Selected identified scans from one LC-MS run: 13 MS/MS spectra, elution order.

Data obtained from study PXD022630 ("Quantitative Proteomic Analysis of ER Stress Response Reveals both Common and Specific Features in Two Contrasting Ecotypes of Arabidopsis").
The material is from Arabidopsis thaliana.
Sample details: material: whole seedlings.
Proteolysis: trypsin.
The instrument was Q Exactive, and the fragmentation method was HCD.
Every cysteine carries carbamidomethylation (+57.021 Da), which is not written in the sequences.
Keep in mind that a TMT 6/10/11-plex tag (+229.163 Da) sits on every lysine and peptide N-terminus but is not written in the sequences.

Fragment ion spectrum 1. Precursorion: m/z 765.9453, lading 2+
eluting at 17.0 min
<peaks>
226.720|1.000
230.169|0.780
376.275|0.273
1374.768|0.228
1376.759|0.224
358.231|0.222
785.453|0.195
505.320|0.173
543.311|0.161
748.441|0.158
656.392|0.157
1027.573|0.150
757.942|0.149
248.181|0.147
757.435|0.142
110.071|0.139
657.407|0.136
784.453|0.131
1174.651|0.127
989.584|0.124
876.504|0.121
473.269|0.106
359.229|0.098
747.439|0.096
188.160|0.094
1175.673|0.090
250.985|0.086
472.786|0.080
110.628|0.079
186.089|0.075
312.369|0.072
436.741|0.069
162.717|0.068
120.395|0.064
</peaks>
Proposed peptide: QNAIQLEEK - confident, 99%
Mods: only the fixed ones | Matched intensity: 40% | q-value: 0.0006
Fragment matches:
* 376.275 = y1
* 505.320 = y2
* 747.439 = y4
* 358.231 = b1
* 543.311 = b3
* 656.392 = b4
* 784.453 = b5
* 757.435 = p-17(2+)
* 230.169 = cleaved tag
* 359.229 = b1+i
* 757.942 = p-17(2+)+i

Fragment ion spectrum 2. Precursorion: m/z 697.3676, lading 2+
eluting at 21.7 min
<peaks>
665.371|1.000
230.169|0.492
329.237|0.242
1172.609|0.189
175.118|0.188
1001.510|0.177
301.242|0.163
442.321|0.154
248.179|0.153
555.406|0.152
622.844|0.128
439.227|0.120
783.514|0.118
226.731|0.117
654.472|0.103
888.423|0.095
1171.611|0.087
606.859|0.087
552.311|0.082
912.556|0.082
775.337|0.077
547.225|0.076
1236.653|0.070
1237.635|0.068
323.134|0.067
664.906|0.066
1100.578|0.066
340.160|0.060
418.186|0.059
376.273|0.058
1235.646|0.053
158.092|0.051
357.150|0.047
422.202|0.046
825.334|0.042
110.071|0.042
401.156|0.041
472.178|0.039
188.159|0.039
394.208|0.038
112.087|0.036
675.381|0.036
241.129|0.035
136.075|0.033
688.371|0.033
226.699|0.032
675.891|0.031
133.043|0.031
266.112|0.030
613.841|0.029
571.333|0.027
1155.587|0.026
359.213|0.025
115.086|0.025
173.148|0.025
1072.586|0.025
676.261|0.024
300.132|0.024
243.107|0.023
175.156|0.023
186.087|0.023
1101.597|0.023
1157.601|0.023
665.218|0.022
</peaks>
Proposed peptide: VLIVEECM(+15.99)R - confident, 99%
Mods: oxidation on M8 | Matched intensity: 59% | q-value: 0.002
Fragment matches:
* 175.118 = y1
* 329.237 = b1
* 442.321 = b2
* 555.406 = b3
* 654.472 = b4
* 783.514 = b5
* 912.556 = b6
* 1072.586 = b7
* 158.092 = y1-17
* 418.186 = y3-64
* 547.225 = y4-64
* 676.261 = y5-64
* 775.337 = y6-64
* 888.423 = y7-64
* 1001.510 = y8-64
* 301.242 = a1
* 665.371 = p-64(2+)
* 688.371 = p-18(2+)
* 112.087 = immonium R-17
* 133.043 = immonium C(cam)
* 230.169 = cleaved tag

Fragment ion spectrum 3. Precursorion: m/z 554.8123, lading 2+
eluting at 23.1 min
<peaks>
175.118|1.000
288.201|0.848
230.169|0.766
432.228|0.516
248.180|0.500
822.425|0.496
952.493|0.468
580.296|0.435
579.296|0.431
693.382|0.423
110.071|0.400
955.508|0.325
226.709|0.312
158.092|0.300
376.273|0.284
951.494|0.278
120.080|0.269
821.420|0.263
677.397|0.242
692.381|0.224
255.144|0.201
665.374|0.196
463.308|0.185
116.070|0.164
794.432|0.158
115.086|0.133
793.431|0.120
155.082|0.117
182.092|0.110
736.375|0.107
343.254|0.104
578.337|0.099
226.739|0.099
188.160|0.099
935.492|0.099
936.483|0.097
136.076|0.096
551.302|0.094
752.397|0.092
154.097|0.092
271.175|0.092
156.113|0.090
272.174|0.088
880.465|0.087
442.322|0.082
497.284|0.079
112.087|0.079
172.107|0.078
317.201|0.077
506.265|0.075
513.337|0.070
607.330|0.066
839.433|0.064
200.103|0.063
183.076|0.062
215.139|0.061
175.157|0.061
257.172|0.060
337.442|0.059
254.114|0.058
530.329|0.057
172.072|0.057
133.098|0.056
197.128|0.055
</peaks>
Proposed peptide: SDFIEIR - confident, 99%
Mods: only the fixed ones | Matched intensity: 42% | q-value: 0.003
Fragment matches:
* 175.118 = y1
* 288.201 = y2
* 530.329 = y4
* 677.397 = y5
* 317.201 = b1
* 432.228 = b2
* 579.296 = b3
* 692.381 = b4
* 821.420 = b5
* 158.092 = y1-17
* 271.175 = y2-17
* 551.302 = a3
* 793.431 = a5
* 112.087 = immonium R-17
* 120.080 = immonium F
* 230.169 = cleaved tag

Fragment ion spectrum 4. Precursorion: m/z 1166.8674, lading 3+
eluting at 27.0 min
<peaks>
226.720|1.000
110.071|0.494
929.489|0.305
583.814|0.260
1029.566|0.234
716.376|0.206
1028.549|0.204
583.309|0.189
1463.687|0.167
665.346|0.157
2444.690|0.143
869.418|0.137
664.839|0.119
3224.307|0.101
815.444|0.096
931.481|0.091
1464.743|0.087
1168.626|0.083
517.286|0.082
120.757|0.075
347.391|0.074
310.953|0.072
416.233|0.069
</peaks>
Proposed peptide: DATAAGVNVHYYEDEATPTGTCGVCVLGGER - fairly confident, 90%
Mods: only the fixed ones | Matched intensity: 54% | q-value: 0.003
Fragment matches:
* 416.233 = b2
* 517.286 = b3
* 716.376 = b6
* 815.444 = b7
* 929.489 = b8
* 1028.549 = b9
* 583.309 = b10(2+)
* 664.839 = b11(2+)
* 110.071 = immonium H
* 583.814 = b10(2+)+i
* 665.346 = b11(2+)+i
* 1029.566 = b9+i

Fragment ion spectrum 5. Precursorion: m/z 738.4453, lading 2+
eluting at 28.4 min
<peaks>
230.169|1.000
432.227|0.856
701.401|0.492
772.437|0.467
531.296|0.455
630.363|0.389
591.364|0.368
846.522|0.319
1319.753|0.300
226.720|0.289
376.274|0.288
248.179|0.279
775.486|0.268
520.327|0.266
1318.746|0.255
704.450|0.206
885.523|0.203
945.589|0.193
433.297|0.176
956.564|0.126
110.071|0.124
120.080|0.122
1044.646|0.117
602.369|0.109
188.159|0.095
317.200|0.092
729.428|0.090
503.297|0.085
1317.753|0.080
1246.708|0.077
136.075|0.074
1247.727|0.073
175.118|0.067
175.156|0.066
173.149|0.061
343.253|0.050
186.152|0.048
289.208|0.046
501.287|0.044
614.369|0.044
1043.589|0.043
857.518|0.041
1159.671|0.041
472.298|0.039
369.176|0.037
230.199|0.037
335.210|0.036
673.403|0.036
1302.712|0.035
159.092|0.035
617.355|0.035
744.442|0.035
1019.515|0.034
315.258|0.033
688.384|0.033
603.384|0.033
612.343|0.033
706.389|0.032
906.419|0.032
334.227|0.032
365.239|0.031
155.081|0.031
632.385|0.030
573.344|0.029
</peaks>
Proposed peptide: SDVVAAIASGK - confident, 99%
Mods: only the fixed ones | Matched intensity: 68% | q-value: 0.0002
Fragment matches:
* 376.274 = y1
* 433.297 = y2
* 520.327 = y3
* 591.364 = y4
* 704.450 = y5
* 775.486 = y6
* 846.522 = y7
* 945.589 = y8
* 317.200 = b1
* 432.227 = b2
* 531.296 = b3
* 630.363 = b4
* 701.401 = b5
* 772.437 = b6
* 885.523 = b7
* 956.564 = b8
* 1043.589 = b9
* 289.208 = a1
* 503.297 = a3
* 602.369 = a4
* 673.403 = a5
* 744.442 = a6
* 857.518 = a7
* 230.169 = cleaved tag

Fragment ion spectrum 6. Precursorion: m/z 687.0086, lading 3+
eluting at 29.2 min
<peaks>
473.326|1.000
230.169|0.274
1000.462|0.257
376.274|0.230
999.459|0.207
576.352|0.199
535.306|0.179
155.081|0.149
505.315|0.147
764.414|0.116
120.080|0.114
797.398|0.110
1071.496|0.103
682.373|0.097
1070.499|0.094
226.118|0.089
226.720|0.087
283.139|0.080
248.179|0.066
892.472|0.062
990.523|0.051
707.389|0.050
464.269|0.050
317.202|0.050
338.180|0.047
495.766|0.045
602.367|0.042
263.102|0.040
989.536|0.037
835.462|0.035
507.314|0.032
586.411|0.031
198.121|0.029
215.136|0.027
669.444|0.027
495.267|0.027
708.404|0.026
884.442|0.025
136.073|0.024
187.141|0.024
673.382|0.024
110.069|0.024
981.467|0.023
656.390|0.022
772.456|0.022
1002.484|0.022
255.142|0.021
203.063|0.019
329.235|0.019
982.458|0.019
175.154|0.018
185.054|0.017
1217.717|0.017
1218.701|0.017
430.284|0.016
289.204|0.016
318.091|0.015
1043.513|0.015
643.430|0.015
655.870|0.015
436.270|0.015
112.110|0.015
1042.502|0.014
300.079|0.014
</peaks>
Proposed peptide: SFAFDSDAPGAGMAEK - confident, 99%
Mods: only the fixed ones | Matched intensity: 62% | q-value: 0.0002
Fragment matches:
* 376.274 = y1
* 505.315 = y2
* 576.352 = y3
* 707.389 = y4
* 764.414 = y5
* 835.462 = y6
* 892.472 = y7
* 989.536 = y8
* 495.267 = y8(2+)
* 317.202 = b1
* 464.269 = b2
* 535.306 = b3
* 682.373 = b4
* 797.398 = b5
* 884.442 = b6
* 999.459 = b7
* 1070.499 = b8
* 289.204 = a1
* 436.270 = a2
* 507.314 = a3
* 1042.502 = a8
* 155.081 = int PG
* 185.054 = int DS-18
* 203.063 = int DS
* 226.118 = int APG
* 263.102 = int FD
* 283.139 = int PGAG
* 300.079 = int DSD-18
* 318.091 = int DSD
* 120.080 = immonium F
* 230.169 = cleaved tag
* 708.404 = y4+i
* 1000.462 = b7+i
* 1043.513 = a8+i
* 1071.496 = b8+i

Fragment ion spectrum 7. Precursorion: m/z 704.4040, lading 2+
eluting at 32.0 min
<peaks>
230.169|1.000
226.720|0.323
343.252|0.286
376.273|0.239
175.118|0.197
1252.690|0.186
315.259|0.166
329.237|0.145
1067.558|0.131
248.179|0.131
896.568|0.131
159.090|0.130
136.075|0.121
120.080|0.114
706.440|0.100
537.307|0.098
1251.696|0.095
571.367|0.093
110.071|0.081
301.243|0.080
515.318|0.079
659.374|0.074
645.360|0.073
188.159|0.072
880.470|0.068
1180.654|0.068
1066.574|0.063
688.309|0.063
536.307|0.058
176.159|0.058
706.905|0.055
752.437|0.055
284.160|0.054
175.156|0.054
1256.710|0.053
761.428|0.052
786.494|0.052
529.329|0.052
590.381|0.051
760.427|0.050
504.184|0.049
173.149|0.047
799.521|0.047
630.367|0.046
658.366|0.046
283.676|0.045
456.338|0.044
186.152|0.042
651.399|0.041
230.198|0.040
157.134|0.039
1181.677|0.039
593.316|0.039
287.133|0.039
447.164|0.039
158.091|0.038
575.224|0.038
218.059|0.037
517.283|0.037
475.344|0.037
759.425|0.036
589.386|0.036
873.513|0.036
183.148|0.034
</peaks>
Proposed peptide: LWETICK - confident, 99%
Mods: only the fixed ones | Matched intensity: 34% | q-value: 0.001
Fragment matches:
* 376.273 = y1
* 536.307 = y2
* 343.252 = b1
* 529.329 = b2
* 658.366 = b3
* 759.425 = b4
* 315.259 = a1
* 630.367 = a3
* 159.090 = immonium W
* 230.169 = cleaved tag

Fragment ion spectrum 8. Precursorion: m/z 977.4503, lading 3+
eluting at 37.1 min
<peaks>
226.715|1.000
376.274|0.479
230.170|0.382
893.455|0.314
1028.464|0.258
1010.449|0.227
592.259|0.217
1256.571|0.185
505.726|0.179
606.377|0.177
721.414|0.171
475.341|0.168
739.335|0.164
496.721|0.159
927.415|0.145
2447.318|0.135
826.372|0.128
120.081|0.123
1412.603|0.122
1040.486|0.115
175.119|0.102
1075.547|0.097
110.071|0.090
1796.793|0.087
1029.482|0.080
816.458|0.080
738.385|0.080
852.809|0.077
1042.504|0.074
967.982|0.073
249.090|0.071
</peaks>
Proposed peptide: CSDFSTTIDSSLTM(+15.99)VM(+15.99)GDDMVK - confident, 99%
Mods: oxidation on M14 and oxidation on M16 | Matched intensity: 61% | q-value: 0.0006
Fragment matches:
* 376.274 = y1
* 475.341 = y2
* 606.377 = y3
* 721.414 = y4
* 893.455 = y6
* 1040.486 = y7
* 592.259 = b3
* 739.335 = b4
* 826.372 = b5
* 927.415 = b6
* 1028.464 = b7
* 1256.571 = b9
* 1010.449 = b7-18
* 1412.603 = b11-18
* 249.090 = int TM(+15.99)
* 120.081 = immonium F
* 230.170 = cleaved tag
* 1029.482 = b7+i

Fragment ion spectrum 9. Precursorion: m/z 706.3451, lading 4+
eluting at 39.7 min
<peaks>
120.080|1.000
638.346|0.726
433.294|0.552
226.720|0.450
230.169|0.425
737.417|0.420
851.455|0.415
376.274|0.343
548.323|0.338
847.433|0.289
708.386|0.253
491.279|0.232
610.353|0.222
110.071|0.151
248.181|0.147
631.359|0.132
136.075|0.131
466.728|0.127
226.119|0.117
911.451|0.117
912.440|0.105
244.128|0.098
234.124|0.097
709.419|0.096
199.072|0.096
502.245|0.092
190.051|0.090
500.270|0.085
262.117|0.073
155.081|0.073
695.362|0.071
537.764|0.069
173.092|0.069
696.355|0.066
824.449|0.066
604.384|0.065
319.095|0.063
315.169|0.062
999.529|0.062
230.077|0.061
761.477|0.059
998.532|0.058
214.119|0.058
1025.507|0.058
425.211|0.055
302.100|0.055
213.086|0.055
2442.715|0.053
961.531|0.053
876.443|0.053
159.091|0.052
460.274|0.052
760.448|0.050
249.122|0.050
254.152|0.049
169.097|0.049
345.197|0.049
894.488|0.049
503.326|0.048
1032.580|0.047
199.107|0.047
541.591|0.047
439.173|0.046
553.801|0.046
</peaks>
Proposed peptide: GFGFVNFNDEGAATAAISEM(+15.99)DGK - fairly confident, 90%
Mods: oxidation on M20 | Matched intensity: 66% | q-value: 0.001
Fragment matches:
* 376.274 = y1
* 433.294 = y2
* 548.323 = y3
* 695.362 = y4
* 491.279 = b3
* 638.346 = b4
* 737.417 = b5
* 851.455 = b6
* 998.532 = b7
* 631.359 = y4-64
* 847.433 = y6-64
* 696.355 = y12-18(2+)
* 610.353 = a4
* 709.419 = a5
* 155.081 = int AT-18
* 173.092 = int AT
* 214.119 = int VN
* 226.119 = int AAT-18
* 230.077 = int ND
* 234.124 = int NF-28
* 244.128 = int AAT
* 262.117 = int NF
* 302.100 = int DEG
* 315.169 = int AATA
* 120.080 = immonium F
* 230.169 = cleaved tag
* 999.529 = b7+i

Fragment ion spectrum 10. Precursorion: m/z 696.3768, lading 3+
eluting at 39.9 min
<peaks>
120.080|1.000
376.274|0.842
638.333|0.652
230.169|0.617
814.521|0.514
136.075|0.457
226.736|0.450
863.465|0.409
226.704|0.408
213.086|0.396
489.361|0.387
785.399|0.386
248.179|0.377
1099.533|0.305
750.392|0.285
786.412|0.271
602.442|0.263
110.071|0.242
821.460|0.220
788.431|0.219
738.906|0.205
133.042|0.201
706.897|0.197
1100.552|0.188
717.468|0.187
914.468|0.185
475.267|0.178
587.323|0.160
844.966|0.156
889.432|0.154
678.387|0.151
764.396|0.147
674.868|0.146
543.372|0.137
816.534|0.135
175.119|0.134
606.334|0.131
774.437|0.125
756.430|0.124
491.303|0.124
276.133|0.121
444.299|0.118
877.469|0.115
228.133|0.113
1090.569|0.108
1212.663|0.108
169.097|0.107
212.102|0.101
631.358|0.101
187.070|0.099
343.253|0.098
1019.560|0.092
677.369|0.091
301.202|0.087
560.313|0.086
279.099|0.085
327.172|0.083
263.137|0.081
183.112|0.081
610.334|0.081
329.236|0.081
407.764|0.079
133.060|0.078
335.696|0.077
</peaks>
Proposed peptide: ASSYFQTCVPDLLK - confident, 99%
Mods: only the fixed ones | Matched intensity: 44% | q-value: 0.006
Fragment matches:
* 376.274 = y1
* 489.361 = y2
* 602.442 = y3
* 717.468 = y4
* 814.521 = y5
* 407.764 = y5(2+)
* 301.202 = b1
* 475.267 = b3
* 638.333 = b4
* 785.399 = b5
* 610.334 = a4
* 120.080 = immonium F
* 133.042 = immonium C(cam)
* 136.075 = immonium Y
* 230.169 = cleaved tag
* 786.412 = b5+i

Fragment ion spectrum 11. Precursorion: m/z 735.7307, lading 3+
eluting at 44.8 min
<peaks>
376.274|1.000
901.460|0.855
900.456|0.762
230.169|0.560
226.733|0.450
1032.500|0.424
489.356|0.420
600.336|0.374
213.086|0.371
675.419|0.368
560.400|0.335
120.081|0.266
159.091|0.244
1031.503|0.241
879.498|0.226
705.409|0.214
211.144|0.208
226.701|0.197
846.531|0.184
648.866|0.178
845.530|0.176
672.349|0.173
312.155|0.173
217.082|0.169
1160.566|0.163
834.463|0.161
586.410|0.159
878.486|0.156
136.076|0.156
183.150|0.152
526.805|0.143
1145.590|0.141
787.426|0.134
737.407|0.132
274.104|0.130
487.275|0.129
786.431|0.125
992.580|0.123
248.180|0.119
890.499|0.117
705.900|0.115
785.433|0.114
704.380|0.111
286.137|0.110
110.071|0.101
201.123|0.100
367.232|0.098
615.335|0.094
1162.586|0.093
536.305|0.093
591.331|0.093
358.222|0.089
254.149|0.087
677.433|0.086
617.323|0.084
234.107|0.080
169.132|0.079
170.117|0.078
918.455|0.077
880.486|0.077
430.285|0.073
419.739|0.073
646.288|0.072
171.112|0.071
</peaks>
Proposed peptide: QEQGLDMISEGLDALK - confident, 99%
Mods: only the fixed ones | Matched intensity: 45% | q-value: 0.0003
Fragment matches:
* 376.274 = y1
* 489.356 = y2
* 560.400 = y3
* 675.419 = y4
* 845.530 = y6
* 358.222 = b1
* 487.275 = b2
* 615.335 = b3
* 672.349 = b4
* 785.433 = b5
* 900.456 = b6
* 1031.503 = b7
* 787.426 = y13-17(2+)
* 274.104 = int SEG
* 286.137 = int GLD
* 230.169 = cleaved tag
* 846.531 = y6+i
* 901.460 = b6+i

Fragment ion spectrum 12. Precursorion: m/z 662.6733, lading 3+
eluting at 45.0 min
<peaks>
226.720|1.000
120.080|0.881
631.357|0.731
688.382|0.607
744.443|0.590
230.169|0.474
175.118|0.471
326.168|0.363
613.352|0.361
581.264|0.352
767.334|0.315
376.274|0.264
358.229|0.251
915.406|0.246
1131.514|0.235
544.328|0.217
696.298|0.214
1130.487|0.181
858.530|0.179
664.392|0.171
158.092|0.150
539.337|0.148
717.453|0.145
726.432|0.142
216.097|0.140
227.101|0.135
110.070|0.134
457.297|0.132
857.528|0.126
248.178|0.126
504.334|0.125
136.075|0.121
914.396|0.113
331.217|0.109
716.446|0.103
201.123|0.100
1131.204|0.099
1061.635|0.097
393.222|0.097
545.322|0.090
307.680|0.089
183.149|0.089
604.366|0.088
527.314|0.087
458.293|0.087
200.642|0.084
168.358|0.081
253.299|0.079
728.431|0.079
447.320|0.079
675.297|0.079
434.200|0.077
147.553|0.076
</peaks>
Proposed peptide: QVSSILSQFADFSGDR - confident, 99%
Mods: only the fixed ones | Matched intensity: 53% | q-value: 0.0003
Fragment matches:
* 175.118 = y1
* 434.200 = y4
* 581.264 = y5
* 696.298 = y6
* 767.334 = y7
* 914.396 = y8
* 358.229 = b1
* 457.297 = b2
* 544.328 = b3
* 631.357 = b4
* 744.443 = b5
* 857.528 = b6
* 158.092 = y1-17
* 613.352 = b4-18
* 726.432 = b5-18
* 716.446 = a5
* 201.123 = int SI
* 216.097 = int SQ
* 120.080 = immonium F
* 230.169 = cleaved tag
* 458.293 = b2+i
* 545.322 = b3+i

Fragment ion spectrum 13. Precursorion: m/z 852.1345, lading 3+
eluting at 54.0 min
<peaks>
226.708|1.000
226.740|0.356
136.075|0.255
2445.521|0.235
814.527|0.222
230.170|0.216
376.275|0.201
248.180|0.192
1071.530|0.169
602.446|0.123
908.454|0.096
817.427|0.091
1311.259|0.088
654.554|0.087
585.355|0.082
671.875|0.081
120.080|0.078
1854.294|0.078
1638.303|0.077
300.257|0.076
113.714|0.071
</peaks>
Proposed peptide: VQQYCYLLNDLTPDLLK - fairly confident, 90%
Mods: only the fixed ones | Matched intensity: 35% | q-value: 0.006
Fragment matches:
* 376.275 = y1
* 602.446 = y3
* 814.527 = y5
* 585.355 = b3
* 908.454 = b5
* 1071.530 = b6
* 136.075 = immonium Y
* 230.170 = cleaved tag